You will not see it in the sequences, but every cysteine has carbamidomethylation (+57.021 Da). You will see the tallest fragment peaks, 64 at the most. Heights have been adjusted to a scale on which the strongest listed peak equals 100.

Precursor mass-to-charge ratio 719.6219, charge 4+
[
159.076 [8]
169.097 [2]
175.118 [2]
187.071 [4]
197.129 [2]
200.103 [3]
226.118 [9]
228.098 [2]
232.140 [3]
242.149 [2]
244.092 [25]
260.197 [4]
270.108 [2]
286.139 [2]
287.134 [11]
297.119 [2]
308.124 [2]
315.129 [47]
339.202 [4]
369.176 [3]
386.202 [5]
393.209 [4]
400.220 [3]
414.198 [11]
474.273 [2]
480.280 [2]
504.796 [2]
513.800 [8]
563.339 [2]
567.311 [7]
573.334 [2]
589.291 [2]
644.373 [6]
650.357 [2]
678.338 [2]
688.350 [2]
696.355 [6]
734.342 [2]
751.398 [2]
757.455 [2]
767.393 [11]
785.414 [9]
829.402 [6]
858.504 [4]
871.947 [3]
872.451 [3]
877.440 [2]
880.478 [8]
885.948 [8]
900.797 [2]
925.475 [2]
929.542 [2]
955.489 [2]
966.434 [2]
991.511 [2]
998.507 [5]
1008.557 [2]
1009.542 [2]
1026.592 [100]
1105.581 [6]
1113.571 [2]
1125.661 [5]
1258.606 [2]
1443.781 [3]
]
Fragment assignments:
b(2) 159.076
internal AGP 226.118
y(2) 260.197
b(3)-NH3 270.108
b(3) 287.134
internal SGY 308.124
internal PQL 339.202
b(4) 400.220
y(4) 480.280
y(5) 567.311
b(6) 650.357
y(6)-H2O 678.338
y(6) 696.355
b(7) 751.398
y(7) 767.393
b(16)++ 829.402
b(17)-NH3++ 877.440
y(8) 880.478
b(17)++ 885.948
y(17)++ 925.475
b(9) 955.489
y(9)-NH3 991.511
b(19)++ 998.507
y(10) 1105.581
y(21)++ 1113.571
y(13) 1443.781
Plausible peptides: {"SAQLIHTGFAGPDHPQLPQLAESGYLK": "firm, 99%"}
Molecular formula: C130H199N35O39; Theoretical neutral mass: 2874.4664 Da; Share of listed intensity explained: 30%; Bond coverage: 16 of 26; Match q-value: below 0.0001; Protein match: PUA domain-containing protein (SPO2520, Q5LQH0); Organism: Ruegeria pomeroyi
Probable second peptide in the scan: DAGAVPATIAVIEGR [z=2] - y(1) 175.118, b(2) 187.071, y(2) 232.140, b(3) 244.092, b(4) 315.129, b(5) 414.198, y(5) 573.334, y(6) 644.373, y(7) 757.455, y(8) 858.504, y(9) 929.542, y(10) 1026.592, y(11) 1125.661

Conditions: The study's record names Alteromonas macleodii and Ruegeria pomeroyi DSS-3. The sample: strain: DSS-3; material: cells; medium: acetate. The protease here was trypsin. Spectra were acquired on Orbitrap Fusion.